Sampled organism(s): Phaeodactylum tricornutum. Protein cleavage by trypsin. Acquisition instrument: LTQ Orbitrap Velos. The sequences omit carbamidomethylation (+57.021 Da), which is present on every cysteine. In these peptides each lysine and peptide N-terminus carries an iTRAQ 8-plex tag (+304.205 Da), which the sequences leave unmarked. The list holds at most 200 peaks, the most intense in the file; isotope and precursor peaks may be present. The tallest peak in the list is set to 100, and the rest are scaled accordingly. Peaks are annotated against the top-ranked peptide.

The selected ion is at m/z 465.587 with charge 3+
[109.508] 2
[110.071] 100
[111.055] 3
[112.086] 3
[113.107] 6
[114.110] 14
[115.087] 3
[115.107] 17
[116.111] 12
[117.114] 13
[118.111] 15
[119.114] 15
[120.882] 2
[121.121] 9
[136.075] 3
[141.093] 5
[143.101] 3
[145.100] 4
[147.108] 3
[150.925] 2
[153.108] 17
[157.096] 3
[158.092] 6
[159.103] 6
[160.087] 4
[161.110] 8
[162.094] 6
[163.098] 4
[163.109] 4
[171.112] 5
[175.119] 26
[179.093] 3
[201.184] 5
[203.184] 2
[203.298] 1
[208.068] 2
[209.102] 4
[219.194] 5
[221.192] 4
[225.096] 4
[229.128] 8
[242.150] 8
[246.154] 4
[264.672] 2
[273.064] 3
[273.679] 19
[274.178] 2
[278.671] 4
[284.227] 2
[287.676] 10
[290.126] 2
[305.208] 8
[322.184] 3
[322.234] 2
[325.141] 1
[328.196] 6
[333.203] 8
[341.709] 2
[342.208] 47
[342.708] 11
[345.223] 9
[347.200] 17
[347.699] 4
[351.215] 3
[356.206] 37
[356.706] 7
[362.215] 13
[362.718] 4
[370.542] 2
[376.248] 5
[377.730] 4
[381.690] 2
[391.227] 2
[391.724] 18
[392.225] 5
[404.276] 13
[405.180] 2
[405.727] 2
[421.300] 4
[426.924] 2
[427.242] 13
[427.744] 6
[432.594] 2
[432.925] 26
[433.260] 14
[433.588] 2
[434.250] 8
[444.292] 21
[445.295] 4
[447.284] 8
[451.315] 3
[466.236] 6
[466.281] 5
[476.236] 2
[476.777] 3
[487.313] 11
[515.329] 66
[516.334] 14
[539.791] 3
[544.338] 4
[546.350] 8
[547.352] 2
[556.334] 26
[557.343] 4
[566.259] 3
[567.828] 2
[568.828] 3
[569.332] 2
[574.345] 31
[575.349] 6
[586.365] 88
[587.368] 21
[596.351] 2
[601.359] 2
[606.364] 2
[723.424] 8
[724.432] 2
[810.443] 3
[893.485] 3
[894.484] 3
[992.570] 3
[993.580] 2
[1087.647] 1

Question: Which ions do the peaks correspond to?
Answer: 175.119 -> y1 | 246.154 -> y2 | 345.223 -> y3 | 444.292 -> y4 | 515.329 -> y5 | 586.365 -> y6 | 723.424 -> y7 | 362.215 -> y7²⁺ | 810.443 -> y8 | 405.727 -> y8²⁺ | 404.276 -> b1 | 476.236 -> b6²⁺ | 158.092 -> y1-NH3 | 229.128 -> y2-NH3 | 328.196 -> y3-NH3 | 893.485 -> y9-H3PO4 | 487.313 -> b2-H3PO4 | 574.345 -> b3-H3PO4 | 356.206 -> b4-H3PO4²⁺ | 391.724 -> b5-H3PO4²⁺ | 427.242 -> b6-H3PO4²⁺ | 476.777 -> b7-H3PO4²⁺ | 432.925 -> parent-H3PO4³⁺ | 171.112 -> int(AV) | 209.102 -> int(HA) | 225.096 -> int(SH) | 242.150 -> int(AAV) | 110.071 -> immonium H | 112.086 -> immonium R-NH3 | 113.107 -> reporter ion | 114.110 -> reporter ion | 115.107 -> reporter ion | 116.111 -> reporter ion | 117.114 -> reporter ion | 118.111 -> reporter ion | 119.114 -> reporter ion | 121.121 -> reporter ion | 356.706 -> b4-H3PO4²⁺+i | 362.718 -> y7²⁺+i | 392.225 -> b5-H3PO4²⁺+i | 427.744 -> b6-H3PO4²⁺+i | 433.260 -> parent-H3PO4³⁺+i | 445.295 -> y4+i | 516.334 -> y5+i | 575.349 -> b3-H3PO4+i | 587.368 -> y6+i | 724.432 -> y7+i | 894.484 -> y9-H3PO4+i

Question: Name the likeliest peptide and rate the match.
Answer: VT(ph)SHAAVVAR
Confidence: 0.85
Other contenders: VTS(ph)HAAVVAR, 0.15
Same sequence; the site is what is uncertain.

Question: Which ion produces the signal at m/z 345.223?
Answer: m/z 345.223, ion y3, the last 3 residues (VAR), charge 1+.

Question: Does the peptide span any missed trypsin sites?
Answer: No site was missed.

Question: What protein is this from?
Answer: pyruvate, phosphate dikinase (PTTT1_LOCUS15500, A0A8J9X186), residues 343 to 352.